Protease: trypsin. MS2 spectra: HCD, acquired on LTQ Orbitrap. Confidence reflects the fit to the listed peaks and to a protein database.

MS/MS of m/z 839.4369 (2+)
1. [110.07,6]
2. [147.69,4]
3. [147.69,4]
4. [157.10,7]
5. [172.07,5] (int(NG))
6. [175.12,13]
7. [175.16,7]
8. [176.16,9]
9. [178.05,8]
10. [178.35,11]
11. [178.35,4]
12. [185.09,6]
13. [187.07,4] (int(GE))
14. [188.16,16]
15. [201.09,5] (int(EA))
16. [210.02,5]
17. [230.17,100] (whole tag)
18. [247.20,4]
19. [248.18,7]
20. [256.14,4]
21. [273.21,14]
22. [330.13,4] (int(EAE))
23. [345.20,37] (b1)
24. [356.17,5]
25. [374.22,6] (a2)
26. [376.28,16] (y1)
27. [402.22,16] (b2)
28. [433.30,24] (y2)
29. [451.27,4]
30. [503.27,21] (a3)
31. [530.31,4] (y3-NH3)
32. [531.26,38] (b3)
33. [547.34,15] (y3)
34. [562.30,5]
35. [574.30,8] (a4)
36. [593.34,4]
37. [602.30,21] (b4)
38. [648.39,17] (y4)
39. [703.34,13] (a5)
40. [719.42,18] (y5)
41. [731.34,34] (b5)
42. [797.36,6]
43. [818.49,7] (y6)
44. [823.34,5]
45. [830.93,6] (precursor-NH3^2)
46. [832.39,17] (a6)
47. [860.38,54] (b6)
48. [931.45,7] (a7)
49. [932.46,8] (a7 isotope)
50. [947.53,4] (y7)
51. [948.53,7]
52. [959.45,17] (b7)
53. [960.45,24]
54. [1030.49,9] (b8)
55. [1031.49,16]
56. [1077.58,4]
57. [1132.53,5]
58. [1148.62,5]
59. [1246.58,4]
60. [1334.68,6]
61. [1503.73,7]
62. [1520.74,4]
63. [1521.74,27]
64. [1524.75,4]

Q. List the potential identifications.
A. [+229.1629]-DGEAEEVATNGK[+229.1629]
P(correct): 99%
Other possibilities: -